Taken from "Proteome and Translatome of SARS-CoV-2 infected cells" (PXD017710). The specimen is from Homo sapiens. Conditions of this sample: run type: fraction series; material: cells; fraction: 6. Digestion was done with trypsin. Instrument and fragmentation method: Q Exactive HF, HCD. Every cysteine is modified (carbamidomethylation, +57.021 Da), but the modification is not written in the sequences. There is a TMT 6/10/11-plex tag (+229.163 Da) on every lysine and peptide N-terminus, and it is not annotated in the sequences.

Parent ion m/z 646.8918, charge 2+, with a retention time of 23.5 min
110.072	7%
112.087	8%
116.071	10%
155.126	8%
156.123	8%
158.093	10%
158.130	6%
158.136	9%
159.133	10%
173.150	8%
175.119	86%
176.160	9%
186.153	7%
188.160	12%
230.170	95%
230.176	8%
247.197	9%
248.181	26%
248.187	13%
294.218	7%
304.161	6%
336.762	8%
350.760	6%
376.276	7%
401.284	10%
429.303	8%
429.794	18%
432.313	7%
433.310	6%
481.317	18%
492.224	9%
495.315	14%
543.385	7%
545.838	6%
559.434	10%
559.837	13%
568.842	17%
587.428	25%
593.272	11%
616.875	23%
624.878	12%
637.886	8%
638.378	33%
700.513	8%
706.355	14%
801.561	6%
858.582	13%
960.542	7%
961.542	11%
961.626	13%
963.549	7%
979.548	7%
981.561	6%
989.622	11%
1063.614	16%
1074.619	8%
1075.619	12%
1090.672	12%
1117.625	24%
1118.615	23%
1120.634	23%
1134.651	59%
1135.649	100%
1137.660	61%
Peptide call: KLTGMER
Confidence: 99%
Modifications: only the fixed ones | Elemental formula: C50[13C]8H103N13[15N]2O15S | Share of listed intensity explained: 38% | Bonds covered: 6 of 6 | Protein match: Spectrin beta chain, non-erythrocytic 1 (SPTBN1, Q01082) | Protein's organism: Homo sapiens | Stretches of unproven order: none
What each peak is: y(1) +R at 175.119, y(2) +E at 304.161, y(4) +GM at 492.224, y(5) +T at 593.272, y(6) +L at 706.355, b(1) +K at 587.428, b(2) +L at 700.513, b(3) +T at 801.561, b(4) +G at 858.582, b(4) 2+ at 429.794, b(5) +M at 989.622, b(5) 2+ at 495.315, b(6) 2+ +E at 559.837, y(1)-NH3 at 158.093, a(1) at 559.434, a(5) at 961.626, precursor-H2O 2+ at 637.886, precursor-NH3 2+ at 638.378, imm(R-NH3) at 112.087, cleaved tag at 230.170